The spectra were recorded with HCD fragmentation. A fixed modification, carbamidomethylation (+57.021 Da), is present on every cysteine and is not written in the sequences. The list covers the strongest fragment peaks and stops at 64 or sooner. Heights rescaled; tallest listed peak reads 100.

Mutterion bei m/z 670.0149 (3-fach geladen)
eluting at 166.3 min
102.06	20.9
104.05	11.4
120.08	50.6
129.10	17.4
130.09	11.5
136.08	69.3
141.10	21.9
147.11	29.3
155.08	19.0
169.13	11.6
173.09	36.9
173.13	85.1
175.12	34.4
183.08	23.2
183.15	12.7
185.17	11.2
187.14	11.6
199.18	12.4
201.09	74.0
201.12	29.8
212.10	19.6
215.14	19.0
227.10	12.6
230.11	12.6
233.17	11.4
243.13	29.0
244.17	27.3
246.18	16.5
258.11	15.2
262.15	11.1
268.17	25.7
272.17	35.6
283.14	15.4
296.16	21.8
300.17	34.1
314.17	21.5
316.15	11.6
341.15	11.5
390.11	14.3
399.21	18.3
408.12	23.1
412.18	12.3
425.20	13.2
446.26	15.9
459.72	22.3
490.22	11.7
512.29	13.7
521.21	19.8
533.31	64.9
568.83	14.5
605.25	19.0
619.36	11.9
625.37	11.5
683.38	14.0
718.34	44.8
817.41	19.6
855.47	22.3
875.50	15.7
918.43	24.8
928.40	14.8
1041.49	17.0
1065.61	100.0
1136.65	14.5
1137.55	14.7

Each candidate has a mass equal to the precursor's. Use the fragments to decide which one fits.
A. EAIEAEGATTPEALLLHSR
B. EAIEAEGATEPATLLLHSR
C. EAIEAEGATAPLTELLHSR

Answer: C
Match counts for b and y ions: 11 for A, 11 for B and 14 for C.

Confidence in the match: high, 90%
Fragment assignments:
- 102.06: a1
- 173.09: a2
- 175.12: y1
- 183.08: b2-18
- 201.09: b2
- 212.10: internal-GAT-18
- 230.11: internal-GAT
- 258.11: internal-AEG
- 262.15: y2
- 296.16: b3-18
- 314.17: b3
- 399.21: y3
- 425.20: b4-18
- 512.29: y4
- 533.31: y9^2
- 568.83: y10^2
- 619.36: y11^2
- 625.37: y5
- 683.38: y13^2
- 855.47: y7
- 1065.61: y9
- 1136.65: y10